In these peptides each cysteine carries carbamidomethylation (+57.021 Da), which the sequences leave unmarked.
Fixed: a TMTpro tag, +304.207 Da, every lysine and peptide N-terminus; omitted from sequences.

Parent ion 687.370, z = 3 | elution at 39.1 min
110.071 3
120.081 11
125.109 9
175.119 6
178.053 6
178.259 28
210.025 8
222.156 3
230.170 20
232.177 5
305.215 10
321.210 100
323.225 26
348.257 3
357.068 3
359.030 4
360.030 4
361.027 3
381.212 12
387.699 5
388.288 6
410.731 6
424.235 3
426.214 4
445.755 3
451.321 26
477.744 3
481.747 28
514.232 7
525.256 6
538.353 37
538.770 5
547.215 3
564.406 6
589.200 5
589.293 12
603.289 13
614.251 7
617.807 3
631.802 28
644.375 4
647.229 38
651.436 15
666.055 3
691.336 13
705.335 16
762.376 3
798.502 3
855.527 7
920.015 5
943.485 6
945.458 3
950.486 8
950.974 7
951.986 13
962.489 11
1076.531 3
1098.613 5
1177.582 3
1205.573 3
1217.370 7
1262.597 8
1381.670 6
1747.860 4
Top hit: REAGEDNEGFLSK (confident)
Chemical formula: C76[13C]14H144N20[15N]4O30 | Monoisotopic mass: 2059.0831 Da | Share of listed intensity explained: 36% | Bonds covered: 8 of 12 | From protein: DnaJ homolog subfamily A member 3, mitochondrial (Dnaja3, Q99M87) | Residues: 461-473 | Organism: Mus musculus | Measured neutral mass: 2059.088 Da | Stretches of unproven order: R1-E5
Explained peaks: imm. F = 120.08; cleaved tag = 305.22; b5++ = 424.24; y1 = 451.32; b6++ = 481.75; y2 = 538.35; b7++ = 538.77; b8++ = 603.29; b9++ = 631.80; b3-NH3 = 644.38; y3 = 651.44; b10++ = 705.34; y4 = 798.50; y5 = 855.53; b6-NH3 = 945.46; b6 = 962.49; b7 = 1076.53; y7 = 1098.61; a8 = 1177.58; b8 = 1205.57; b9 = 1262.60

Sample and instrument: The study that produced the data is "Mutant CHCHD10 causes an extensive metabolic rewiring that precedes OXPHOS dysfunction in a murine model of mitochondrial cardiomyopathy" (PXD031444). The specimen is from Mus musculus. Conditions of this sample: material: heart. The peptides result from digestion with trypsin. Data were collected with HCD fragmentation on Orbitrap Fusion Lumos.